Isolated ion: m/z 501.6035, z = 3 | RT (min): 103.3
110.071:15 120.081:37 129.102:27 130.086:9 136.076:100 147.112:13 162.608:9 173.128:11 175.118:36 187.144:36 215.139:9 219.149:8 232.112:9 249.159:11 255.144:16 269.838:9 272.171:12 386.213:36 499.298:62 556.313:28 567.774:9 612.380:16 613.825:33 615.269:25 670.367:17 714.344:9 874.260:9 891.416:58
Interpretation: YLDRDIDILNPR, confident, 99%
Elemental formula: C66H107N19O21 | Precursor mass error: -0.1 ppm | Intensity explained: 64% | Cleavages seen: 8 of 11 | Observed mass: 1501.789 Da
Peak assignments:
ion	m/z
imm. Y	136.08
y1	175.12
a2	249.16
y2-NH3	255.14
y2	272.17
y3	386.21
y4	499.30
y9 2+	556.31
y5	612.38
y10 2+	613.83
y11 2+	670.37
b7	891.42

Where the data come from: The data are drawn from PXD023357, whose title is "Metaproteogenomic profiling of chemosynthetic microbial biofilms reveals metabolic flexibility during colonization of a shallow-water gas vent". Conditions of this sample: organism: microbial mat metagenome (Epsilon- and Gammaproteobacteria); material: filamentous microbial biofilm; setting: shallow-water marine gas vent, about 3 m depth; extract: total protein, Laemmli buffer and urea, in-gel trypsin digest; method: label-free nanoLC-MS/MS, C18, Q Exactive HF, data-dependent acquisition. Proteolysis: trypsin.